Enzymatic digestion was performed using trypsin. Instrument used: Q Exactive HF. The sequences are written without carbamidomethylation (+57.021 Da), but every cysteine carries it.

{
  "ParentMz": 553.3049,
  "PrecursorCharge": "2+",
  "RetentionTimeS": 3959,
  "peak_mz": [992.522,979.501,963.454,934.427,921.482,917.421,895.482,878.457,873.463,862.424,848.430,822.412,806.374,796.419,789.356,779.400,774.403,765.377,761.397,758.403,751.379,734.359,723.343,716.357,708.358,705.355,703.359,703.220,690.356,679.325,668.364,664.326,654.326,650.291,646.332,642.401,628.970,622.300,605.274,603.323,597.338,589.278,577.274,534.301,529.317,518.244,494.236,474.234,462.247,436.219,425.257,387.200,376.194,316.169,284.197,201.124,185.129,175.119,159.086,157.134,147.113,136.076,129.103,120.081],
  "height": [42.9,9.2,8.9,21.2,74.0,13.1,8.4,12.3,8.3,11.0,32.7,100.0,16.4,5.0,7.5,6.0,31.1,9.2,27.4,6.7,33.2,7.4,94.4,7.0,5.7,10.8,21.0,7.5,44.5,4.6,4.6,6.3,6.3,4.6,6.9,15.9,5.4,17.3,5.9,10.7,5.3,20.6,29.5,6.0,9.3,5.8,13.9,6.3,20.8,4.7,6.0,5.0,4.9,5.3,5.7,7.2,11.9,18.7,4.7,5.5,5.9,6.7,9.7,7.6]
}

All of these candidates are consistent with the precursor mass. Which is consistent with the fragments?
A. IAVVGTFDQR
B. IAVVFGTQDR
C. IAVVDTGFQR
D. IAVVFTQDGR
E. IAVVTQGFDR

Select E (IAVVTQGFDR). Ion types: b and y; matched: 7 for A, 7 for B, 7 for C, 7 for D and 9 for E.

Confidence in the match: firm
Annotated peaks:
m/z 120.081: imm F
m/z 157.134: a2
m/z 175.119: y1
m/z 185.129: b2
m/z 284.197: b3
m/z 494.236: y4
m/z 605.274: y5-NH3
m/z 622.300: y5
m/z 723.343: y6
m/z 822.412: y7
m/z 921.482: y8
m/z 992.522: y9
Probable second peptide in the scan: GSDSALDWTR, 2+, precursor 554.26. Ions: y3 462.247, y4 577.274, y5 690.356, y6 761.397, y7 848.430, y8 963.454